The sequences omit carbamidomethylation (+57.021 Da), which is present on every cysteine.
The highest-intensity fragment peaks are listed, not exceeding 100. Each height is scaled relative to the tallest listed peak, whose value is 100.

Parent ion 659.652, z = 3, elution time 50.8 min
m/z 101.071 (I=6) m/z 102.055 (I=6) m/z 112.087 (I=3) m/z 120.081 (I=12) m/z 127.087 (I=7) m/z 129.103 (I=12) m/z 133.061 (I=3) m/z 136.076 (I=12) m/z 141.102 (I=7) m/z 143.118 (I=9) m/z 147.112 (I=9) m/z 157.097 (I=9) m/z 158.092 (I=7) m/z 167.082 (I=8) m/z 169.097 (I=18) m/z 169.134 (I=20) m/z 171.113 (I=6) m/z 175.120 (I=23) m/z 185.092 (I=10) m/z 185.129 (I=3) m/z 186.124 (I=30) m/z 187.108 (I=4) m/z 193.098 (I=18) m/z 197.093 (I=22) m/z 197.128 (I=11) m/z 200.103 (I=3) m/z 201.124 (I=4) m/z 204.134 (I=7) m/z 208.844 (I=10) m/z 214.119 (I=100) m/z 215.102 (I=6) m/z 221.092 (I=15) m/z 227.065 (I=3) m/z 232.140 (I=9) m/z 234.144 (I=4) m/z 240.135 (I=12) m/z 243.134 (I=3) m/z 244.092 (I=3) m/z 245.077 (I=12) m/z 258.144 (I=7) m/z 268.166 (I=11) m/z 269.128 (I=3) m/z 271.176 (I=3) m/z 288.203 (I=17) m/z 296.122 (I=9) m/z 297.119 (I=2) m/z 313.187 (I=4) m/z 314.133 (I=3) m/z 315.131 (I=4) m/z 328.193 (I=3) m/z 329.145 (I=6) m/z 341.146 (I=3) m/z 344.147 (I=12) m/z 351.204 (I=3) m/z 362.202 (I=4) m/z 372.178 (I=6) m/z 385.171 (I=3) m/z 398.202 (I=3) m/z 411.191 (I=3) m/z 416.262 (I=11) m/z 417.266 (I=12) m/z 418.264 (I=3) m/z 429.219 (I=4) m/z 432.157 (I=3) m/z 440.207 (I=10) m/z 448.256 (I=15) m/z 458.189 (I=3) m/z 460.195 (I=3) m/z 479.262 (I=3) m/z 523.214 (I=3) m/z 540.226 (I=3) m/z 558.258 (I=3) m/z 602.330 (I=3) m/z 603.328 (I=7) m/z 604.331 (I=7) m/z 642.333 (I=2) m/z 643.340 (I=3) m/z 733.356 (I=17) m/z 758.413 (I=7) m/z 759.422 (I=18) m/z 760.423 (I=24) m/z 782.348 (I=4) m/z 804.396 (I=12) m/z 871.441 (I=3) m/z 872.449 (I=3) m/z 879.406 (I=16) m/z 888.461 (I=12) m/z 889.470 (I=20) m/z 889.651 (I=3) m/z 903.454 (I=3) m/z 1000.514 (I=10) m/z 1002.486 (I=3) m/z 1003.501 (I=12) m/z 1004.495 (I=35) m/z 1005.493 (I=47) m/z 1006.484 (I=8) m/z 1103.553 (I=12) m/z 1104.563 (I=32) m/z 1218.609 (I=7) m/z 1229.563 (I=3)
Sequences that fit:
* VASVAQSAPSEAPSCSPFGK 90%
Mods: only the fixed ones
Elemental formula: C84H133N23O30S
Backbone bonds with an ion: 9 of 19
From protein: 55 kDa erythrocyte membrane protein (MPP1, A0ABI7VTB0)
Species: Felis catus
Precursor neutral mass: 1975.934 Da
Stretches of unproven order: V1-A2, V4-S7, A8-A12, S14-S16
Marked peaks:
  147.112 y1 +K
  204.134 y2 +G
  351.204 y3 +F
  448.256 y4 +P
  782.348 y7 +SCS
  879.406 y8 +P
  440.207 y8++
  171.113 b2 +VA
  258.144 b3 +S
  643.340 b7
  129.103 y1-H2O
  186.124 y2-H2O
  187.108 y2-NH3
  240.135 b3-H2O
  143.118 a2
  101.071 immonium Q
  102.055 immonium E
  120.081 immonium F

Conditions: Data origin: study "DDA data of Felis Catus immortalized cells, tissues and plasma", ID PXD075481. The origin of the sample is Felis catus. Sample details: material: brain tissue; health: healthy. Digestion enzyme: trypsin. Tandem mass spectra were obtained on Q Exactive HF by means of HCD fragmentation.